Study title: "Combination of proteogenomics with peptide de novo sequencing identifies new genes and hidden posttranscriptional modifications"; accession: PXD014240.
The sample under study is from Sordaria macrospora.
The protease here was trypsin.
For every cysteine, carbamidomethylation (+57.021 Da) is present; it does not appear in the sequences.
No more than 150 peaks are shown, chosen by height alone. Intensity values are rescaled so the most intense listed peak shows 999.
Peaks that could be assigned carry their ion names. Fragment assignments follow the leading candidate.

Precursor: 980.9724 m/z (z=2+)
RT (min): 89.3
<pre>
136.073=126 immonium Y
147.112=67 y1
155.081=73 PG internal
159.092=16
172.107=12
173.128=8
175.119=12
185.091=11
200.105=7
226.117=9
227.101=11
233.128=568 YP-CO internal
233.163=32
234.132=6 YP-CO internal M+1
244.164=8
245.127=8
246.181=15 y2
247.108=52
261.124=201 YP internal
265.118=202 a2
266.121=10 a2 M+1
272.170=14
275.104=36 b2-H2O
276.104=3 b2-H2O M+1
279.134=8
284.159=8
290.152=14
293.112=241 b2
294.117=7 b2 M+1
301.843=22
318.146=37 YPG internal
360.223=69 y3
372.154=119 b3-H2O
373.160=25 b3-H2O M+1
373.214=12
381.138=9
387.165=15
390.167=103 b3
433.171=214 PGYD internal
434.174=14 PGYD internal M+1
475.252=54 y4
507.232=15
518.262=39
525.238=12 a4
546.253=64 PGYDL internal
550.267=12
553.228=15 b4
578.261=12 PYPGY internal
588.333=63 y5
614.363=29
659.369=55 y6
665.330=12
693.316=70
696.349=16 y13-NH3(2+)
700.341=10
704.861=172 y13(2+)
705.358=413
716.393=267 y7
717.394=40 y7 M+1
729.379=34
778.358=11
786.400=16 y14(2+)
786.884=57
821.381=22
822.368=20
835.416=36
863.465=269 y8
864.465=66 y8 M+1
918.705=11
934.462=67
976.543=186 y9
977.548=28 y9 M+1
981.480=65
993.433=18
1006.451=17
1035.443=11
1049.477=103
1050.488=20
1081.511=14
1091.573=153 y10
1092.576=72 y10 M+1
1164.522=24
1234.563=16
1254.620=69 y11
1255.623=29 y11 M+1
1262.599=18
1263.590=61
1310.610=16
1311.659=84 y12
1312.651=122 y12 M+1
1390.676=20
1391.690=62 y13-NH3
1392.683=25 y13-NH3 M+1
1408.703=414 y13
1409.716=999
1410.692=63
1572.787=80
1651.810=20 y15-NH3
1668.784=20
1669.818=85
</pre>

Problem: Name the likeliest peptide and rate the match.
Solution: EYPYPGYDLFGALDNVK
Confidence: 0.99